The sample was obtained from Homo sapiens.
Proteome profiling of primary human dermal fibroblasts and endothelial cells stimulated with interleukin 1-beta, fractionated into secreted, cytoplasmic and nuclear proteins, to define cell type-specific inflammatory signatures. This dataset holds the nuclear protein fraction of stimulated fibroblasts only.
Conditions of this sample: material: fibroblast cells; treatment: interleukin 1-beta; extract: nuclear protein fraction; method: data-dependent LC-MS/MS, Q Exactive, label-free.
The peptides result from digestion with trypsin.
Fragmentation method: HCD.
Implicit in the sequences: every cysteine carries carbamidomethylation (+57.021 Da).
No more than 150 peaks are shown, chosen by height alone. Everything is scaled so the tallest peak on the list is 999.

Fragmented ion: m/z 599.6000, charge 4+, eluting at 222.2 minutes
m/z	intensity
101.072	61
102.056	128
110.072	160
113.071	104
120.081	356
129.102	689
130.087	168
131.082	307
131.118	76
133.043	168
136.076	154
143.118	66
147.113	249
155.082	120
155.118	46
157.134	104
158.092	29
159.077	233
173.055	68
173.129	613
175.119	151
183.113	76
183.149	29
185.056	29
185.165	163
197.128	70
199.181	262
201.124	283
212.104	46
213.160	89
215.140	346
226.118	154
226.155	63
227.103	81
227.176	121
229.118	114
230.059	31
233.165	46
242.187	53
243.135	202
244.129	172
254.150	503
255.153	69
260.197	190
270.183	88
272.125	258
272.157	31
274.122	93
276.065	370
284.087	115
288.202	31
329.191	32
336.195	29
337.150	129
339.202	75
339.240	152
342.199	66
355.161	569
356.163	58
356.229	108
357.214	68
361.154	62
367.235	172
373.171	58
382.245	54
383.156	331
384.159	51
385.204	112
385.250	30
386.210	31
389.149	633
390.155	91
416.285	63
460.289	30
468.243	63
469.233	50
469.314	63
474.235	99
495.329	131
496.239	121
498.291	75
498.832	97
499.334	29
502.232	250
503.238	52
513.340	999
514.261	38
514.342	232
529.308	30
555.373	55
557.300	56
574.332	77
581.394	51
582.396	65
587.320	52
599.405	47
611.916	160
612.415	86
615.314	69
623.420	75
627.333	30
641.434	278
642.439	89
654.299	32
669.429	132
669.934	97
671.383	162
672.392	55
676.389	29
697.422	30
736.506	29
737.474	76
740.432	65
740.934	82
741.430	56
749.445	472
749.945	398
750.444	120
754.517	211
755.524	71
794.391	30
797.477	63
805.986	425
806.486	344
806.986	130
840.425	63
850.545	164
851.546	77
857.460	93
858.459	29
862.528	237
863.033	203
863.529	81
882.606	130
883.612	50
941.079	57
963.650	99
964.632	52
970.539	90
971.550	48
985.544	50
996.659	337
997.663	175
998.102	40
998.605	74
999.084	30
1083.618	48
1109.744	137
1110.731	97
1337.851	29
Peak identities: y1 at 147.11, y2 at 260.20, y4 at 416.29, y5 at 513.34, y6 at 641.43, y7 at 754.52, y8 at 882.61, y9 at 996.66, y9^2+ at 498.83, y10 at 1109.74, y10^2+ at 555.37, y11^2+ at 611.92, y12 at 1337.85, y12^2+ at 669.43, y13^2+ at 749.45, y14^2+ at 805.99, y15^2+ at 862.53, b2 at 159.08, b3 at 272.16, y1-H2O at 129.10, y1-NH3 at 130.09, y2-H2O at 242.19, y13-NH3^2+ at 740.93, y14-NH3^2+ at 797.48, b3-H2O at 254.15, a2 at 131.08, GVL internal at 270.18, LKP internal at 339.24, INK internal at 356.23, PGVI internal at 367.24, KPGV internal at 382.25, LCD internal at 389.15, LINK internal at 469.31, LLCD internal at 502.23, imm(E) at 102.06, imm(C(cam)) at 133.04, b3-H2O isotope at 255.15, LCD internal isotope at 390.16, y9^2+ isotope at 499.33, LLCD internal isotope at 503.24, y5 isotope at 514.34, y11^2+ isotope at 612.42, y6 isotope at 642.44, y12^2+ isotope at 669.93, y13-NH3^2+ isotope at 741.43, y13^2+ isotope at 749.95, y13^2+ 2nd isotope at 750.44, y7 isotope at 755.52, y14^2+ isotope at 806.49, y14^2+ 2nd isotope at 806.99, y15^2+ isotope at 863.03, y15^2+ 2nd isotope at 863.53, y8 isotope at 883.61, y9 isotope at 997.66
Leading candidate: ASLENGVLLCDLINKLKPGVIK at M+1
Chance of being right: 65%
Other contenders: ASLEN(deam)GVLLCDLINKLKPGVIK, probability 20%
Taxon: Homo sapiens | Observed mass: 2394.371 Da (M+1 peak)